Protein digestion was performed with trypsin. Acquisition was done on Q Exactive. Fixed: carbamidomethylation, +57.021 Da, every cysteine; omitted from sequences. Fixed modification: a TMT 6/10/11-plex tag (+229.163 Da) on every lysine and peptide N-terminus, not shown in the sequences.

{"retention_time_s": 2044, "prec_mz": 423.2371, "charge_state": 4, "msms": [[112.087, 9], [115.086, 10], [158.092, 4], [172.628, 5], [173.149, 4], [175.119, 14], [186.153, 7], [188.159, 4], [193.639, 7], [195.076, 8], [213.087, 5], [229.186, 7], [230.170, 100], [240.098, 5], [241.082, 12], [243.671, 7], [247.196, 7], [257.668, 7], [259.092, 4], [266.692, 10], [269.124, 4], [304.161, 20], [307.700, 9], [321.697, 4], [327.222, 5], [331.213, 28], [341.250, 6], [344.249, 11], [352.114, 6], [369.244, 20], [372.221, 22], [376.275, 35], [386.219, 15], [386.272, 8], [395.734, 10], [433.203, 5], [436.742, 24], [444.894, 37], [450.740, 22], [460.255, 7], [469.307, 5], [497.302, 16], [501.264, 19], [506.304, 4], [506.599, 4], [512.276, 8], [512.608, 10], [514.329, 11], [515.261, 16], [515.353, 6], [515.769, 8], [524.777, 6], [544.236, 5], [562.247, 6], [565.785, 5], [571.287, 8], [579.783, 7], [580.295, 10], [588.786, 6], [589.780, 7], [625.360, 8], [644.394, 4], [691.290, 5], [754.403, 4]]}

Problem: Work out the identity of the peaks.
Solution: 376.275 = y1, 266.692 = y2^2+, 331.213 = y3^2+, 395.734 = y4^2+, 460.255 = y5^2+, 524.777 = y6^2+, 386.272 = b1, 193.639 = b1^2+, 514.329 = b2, 257.668 = b2^2+, 321.697 = b3^2+, 386.219 = b4^2+, 450.740 = b5^2+, 515.261 = b6^2+, 579.783 = b7^2+, 515.353 = y2-17, 644.394 = y3-17, 515.769 = y6-18^2+, 580.295 = y7-17^2+, 497.302 = b2-17, 625.360 = b3-17, 754.403 = b4-17, 544.236 = int. EEER, 112.087 = immonium R-17, 230.170 = whole tag

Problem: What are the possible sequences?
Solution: {"RQQEEEERK": "near certain"}

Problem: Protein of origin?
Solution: Spectrin beta chain, non-erythrocytic 1 (SPTBN1, Q01082), residues 2089 to 2097.